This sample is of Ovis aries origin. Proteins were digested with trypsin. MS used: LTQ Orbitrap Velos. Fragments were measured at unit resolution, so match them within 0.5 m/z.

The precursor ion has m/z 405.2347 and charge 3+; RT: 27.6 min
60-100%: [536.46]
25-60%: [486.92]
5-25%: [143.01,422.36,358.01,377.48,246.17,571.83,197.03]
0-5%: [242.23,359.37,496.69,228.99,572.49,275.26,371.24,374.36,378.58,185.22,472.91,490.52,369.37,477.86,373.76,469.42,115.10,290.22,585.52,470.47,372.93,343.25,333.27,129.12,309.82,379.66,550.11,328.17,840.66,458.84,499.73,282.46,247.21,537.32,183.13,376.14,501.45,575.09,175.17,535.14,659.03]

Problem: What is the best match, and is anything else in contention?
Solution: AAVEAERLVAGK
Assignment confidence: high, 99%
Alternative assignments: n/a

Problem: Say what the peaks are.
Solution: 275.26 [y3 +AGK], 422.36 [y8++], 486.92 [y9++ +E], 536.46 [y10++ +V], 358.01 [y10+++], 571.83 [y11++ +A], 143.01 [b2 +AA], 242.23 [b3 +V], 371.24 [b4 +E], 496.69 [b10-H2O++]

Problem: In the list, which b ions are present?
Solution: b2, b3 and b4.